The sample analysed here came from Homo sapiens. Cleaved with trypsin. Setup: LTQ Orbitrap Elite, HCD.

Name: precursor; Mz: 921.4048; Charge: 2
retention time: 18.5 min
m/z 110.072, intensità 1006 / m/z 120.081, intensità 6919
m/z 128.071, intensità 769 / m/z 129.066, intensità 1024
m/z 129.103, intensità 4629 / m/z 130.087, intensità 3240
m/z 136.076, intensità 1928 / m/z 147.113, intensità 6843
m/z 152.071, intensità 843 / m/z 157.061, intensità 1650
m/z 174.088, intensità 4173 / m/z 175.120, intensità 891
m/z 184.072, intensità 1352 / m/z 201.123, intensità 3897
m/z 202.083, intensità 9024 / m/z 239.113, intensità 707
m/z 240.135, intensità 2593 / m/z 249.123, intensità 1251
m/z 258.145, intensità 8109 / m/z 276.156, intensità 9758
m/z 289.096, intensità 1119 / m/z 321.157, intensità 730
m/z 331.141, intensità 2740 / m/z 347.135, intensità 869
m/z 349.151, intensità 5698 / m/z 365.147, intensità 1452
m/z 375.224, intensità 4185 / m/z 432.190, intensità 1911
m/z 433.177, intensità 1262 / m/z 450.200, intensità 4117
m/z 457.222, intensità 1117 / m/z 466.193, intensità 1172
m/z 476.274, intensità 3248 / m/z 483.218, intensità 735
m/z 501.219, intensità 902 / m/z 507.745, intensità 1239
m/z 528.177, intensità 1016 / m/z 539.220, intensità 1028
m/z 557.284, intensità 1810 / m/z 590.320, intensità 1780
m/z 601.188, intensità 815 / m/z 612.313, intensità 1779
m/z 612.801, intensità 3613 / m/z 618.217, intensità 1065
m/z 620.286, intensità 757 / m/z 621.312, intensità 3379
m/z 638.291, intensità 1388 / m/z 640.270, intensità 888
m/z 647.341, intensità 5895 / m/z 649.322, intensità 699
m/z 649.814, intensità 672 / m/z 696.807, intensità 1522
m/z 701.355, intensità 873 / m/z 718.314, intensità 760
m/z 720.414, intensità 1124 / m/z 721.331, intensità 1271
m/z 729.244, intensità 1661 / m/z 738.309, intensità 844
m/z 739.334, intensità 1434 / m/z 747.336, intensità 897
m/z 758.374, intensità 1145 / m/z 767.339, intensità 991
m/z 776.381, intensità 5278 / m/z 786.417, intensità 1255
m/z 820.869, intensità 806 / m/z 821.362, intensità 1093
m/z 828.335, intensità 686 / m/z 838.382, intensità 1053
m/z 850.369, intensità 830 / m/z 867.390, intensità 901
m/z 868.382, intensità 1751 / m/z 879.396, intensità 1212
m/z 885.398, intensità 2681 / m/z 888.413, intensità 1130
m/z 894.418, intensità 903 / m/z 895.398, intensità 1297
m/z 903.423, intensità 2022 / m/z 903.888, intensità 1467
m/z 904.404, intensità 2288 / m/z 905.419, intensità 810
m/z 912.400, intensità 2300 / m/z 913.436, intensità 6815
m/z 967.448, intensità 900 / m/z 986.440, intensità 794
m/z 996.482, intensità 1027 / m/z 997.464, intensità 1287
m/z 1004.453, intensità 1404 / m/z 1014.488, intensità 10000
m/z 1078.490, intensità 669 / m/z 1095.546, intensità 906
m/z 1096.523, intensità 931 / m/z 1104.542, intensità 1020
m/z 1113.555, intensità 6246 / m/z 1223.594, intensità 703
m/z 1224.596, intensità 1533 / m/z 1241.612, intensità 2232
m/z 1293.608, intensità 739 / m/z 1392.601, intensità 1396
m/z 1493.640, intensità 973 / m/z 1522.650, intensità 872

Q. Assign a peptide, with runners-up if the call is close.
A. NSFTC[Trioxidation]QVTHEGNTVEK
ID confidence: 90%

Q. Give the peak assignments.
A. 110.07 H immonium; 120.08 F immonium; 129.10 y1-H2O; 130.09 y1-NH3; 147.11 y1; 174.09 a2; 184.07 b2-H2O; 201.12 int. VT; 202.08 b2; 239.11 int. TH; 249.12 int. FT; 258.15 y2-H2O; 276.16 y2; 321.16 a3; 331.14 b3-H2O; 349.15 b3; 375.22 y3; 432.19 b4-H2O; 433.18 b4-NH3; 450.20 b4; 457.22 y8(2+); 476.27 y4; 507.75 y9(2+); 528.18 int. FTC[Trioxidation]Q; 557.28 y10(2+); 590.32 y5; 601.19 b5; 612.31 y11-H2O(2+); 612.80 y11-NH3(2+); 621.31 y11(2+); 647.34 y6; 696.81 y12(2+); 729.24 b6; 747.34 y13(2+); 758.37 y7-H2O; 776.38 y7; 820.87 y14(2+); 912.40 prec-H2O(2+); 913.44 y8; 996.48 y9-H2O; 997.46 y9-NH3; 1014.49 y9; 1095.55 y10-H2O; 1096.52 y10-NH3; 1113.56 y10; 1223.59 y11-H2O; 1224.60 y11-NH3; 1241.61 y11; 1392.60 y12; 1493.64 y13

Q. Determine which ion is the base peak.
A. m/z 1014.488, ion y9, the last 9 residues (THEGNTVEK), charge 1+.

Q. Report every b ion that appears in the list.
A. b2, b3, b4, b5 and b6.